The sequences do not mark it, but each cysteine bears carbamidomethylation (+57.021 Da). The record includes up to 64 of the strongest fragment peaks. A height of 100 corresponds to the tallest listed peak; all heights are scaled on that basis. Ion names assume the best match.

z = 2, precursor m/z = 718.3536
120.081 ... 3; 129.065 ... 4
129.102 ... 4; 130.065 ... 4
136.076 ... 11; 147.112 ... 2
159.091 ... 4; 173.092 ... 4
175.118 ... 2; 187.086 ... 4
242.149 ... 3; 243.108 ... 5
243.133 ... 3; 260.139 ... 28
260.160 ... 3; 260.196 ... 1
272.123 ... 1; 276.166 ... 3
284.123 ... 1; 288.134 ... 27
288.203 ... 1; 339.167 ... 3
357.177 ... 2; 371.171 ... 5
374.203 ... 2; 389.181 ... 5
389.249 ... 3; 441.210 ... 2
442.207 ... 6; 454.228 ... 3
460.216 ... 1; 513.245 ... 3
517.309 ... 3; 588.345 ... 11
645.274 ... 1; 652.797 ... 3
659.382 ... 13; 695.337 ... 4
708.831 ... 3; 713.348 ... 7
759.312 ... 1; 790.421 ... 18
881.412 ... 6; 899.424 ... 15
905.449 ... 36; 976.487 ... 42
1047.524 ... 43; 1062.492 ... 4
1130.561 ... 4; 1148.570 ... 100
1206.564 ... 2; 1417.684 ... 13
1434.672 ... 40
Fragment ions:
175.118  y(1)
276.166  y(2)
389.249  y(3)
517.309  y(4)
588.345  y(5)
659.382  y(6)
790.421  y(7)
905.449  y(8)
976.487  y(9)
1047.524  y(10)
1148.570  y(11)
288.134  b(2)
389.181  b(3)
460.216  b(4)
1130.561  y(11)-H2O
371.171  b(3)-H2O
442.207  b(4)-H2O
513.245  b(5)-H2O
759.312  b(7)-H2O
260.139  a(2)
173.092  internal TA
242.149  internal QI
159.091  W immonium
Interpretation: TWTAADMAAQITR
Match probability: 99%
Formula: C61H98N18O20S | Calculated mass: 1434.6925 Da | Precursor mass error: +0.1 ppm | Bond coverage: 11 of 12 | Precursor neutral mass: 1434.693 Da

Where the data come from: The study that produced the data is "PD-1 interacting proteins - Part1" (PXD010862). Taxon: Mus musculus. Short-term expanded CD4+ T cells were lysed in n-dodecyl-β-maltoside buffer. Affinity purification was on Strep-Tactin beads with D-biotin elution, then tryptic digestion. Analysis was on an Orbitrap Fusion Lumos using DDA HCD for the spectral library and SWATH-MS for quantification. Experimental condition: material: CD4+ effector T cells; extract: Strep-Tactin affinity purification of PD-1 complexes. Proteins were digested with trypsin. The measurements were made on Orbitrap Fusion Lumos. Processing: isotope clusters collapsed and converted to charge 1; other peaks left as measured.